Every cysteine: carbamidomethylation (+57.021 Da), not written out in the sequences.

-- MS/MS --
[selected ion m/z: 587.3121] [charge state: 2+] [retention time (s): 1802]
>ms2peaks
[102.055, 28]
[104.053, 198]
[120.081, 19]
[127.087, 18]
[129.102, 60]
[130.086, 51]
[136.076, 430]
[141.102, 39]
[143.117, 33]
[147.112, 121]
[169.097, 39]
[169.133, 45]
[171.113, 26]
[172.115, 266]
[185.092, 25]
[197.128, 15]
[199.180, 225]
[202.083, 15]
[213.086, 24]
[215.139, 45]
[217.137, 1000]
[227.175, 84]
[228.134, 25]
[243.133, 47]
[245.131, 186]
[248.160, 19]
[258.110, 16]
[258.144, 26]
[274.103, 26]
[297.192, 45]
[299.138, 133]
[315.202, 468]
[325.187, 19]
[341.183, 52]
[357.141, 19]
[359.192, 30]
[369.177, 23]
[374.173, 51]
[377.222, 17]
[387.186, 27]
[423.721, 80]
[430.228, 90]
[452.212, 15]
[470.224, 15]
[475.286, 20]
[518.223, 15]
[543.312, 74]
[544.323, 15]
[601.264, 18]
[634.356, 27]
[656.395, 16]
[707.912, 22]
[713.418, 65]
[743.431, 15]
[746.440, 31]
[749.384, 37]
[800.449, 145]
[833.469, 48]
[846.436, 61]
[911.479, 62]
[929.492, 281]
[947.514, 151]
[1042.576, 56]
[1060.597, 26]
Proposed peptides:
#1 MIESGIIDPAK (0.99)
Chemical formula: C51H88N12O17S | Theoretical neutral mass: 1172.6111 Da | Precursor mass error: -1.2 ppm | Backbone bonds with an ion: 9 of 10 | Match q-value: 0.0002 | Neutral mass: 1172.610 Da | Cleavage: one end was not made by the enzyme | Stretches of unproven order: P9-A10
Fragment ions: 217.137 = a2, 315.202 = y3, 929.492 = y9, 199.180 = II-CO internal, 104.053 = M immonium, 245.131 = b2, 800.449 = y8, 147.112 = y1, 430.228 = y4, 227.175 = II internal, 543.312 = y5, 713.418 = y7, 911.479 = y9-H2O, 129.102 = y1-H2O, 1042.576 = y10, 130.086 = y1-NH3, 374.173 = b3, 243.133 = IE internal, 297.192 = y3-H2O, 215.139 = IE-CO internal, 141.102 = PA-CO internal, 169.097 = PA internal, 143.117 = GI-CO internal, 102.055 = E immonium, 387.186 = IESG internal, 171.113 = GI internal, 274.103 = ESG internal, 258.144 = SGI internal, 185.092 = DP-CO internal, 213.086 = DP internal, 656.395 = y6, 518.223 = b5

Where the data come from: Proteins were digested with trypsin. Instrument used: Q Exactive HF. Fragmentation used: HCD.